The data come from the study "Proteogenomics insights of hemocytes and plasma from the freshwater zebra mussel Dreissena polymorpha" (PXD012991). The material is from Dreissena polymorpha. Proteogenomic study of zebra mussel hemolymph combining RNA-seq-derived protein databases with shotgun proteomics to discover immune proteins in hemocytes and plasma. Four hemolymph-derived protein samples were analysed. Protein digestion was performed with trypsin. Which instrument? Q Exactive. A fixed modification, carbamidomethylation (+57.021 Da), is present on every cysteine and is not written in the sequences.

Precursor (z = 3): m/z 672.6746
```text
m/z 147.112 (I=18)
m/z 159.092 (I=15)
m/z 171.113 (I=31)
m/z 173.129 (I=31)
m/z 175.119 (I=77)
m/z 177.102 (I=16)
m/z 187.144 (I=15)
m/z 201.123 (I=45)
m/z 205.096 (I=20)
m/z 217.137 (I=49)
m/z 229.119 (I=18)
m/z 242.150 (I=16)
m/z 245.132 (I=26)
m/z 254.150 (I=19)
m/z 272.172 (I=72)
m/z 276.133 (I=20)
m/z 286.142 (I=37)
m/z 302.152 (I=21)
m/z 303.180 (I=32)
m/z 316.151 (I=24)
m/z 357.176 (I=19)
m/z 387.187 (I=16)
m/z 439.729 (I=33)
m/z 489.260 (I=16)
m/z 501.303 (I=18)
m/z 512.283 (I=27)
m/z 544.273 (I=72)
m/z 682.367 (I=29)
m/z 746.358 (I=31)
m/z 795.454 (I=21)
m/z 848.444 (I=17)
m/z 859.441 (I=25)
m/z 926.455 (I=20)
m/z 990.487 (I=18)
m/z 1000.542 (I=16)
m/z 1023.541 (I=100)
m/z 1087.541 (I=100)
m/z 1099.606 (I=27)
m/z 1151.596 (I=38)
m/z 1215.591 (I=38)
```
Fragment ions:
y1 175.119
y6 746.358
y7 859.441
y8 990.487
y9 1087.541
y9^2 544.273
y11 1215.591
b2 171.113
b3 302.152
y6-CH4SO 682.367
y9-CH4SO 1023.541
y11-CH4SO 1151.596
int IGA 242.150
int DIG 286.142
int TVD 316.151
int DIGA 357.176
int ATVD 387.187
ID: LGMATVDIGAPMLSM[Oxidation]HSIR, high, 90%
PTMs: oxidation on M15; Molecular formula: C85H146N24O26S3; Share of listed intensity explained: 54%; Bonds covered: 8 of 18; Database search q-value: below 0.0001; From protein: Aspartyl aminopeptidase (DPMN_074403, A0A9D3YJQ0); Location: 421-439; Measured neutral mass: 2015.002 Da